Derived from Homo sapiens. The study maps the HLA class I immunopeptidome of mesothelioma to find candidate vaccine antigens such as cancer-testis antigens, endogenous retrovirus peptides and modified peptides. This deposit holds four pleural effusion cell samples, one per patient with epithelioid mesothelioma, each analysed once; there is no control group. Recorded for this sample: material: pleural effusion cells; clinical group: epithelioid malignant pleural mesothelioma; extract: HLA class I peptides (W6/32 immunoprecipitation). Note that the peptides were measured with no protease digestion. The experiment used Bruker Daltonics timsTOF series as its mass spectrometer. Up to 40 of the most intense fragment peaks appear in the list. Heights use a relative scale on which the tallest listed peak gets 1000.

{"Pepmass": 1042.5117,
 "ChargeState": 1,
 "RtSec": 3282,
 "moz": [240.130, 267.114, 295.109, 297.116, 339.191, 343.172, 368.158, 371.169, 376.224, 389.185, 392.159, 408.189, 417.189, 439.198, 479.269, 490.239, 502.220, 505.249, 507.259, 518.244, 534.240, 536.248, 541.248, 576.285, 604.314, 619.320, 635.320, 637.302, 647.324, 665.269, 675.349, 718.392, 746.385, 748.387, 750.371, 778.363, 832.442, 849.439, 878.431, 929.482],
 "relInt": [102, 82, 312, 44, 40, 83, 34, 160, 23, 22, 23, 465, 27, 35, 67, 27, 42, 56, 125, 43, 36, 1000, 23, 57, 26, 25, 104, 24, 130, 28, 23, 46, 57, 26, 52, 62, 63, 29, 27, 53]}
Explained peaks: {"368.158": "y3", "439.198": "y4", "536.248": "y5", "635.320": "y6", "748.387": "y7", "295.109": "b2", "408.189": "b3", "507.259": "b4", "604.314": "b5", "675.349": "b6", "746.385": "b7", "267.114": "a2", "479.269": "a4", "718.392": "a7", "240.130": "internal PAA", "371.169": "internal PAAM", "376.224": "internal YLV"}
ID: MYLVPAAMF - confident
Elemental formula: C50H75N9O11S2
Calculated monoisotopic mass: 1041.5027 Da
Backbone bonds with an ion: 6 of 8
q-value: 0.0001
Source protein: Glutamine synthetase (GLUL, P15104)
Residues: 77-85
Taxon: Homo sapiens
Neutral mass: 1041.504 Da
Order taken from the database: M1-Y2, M8-F9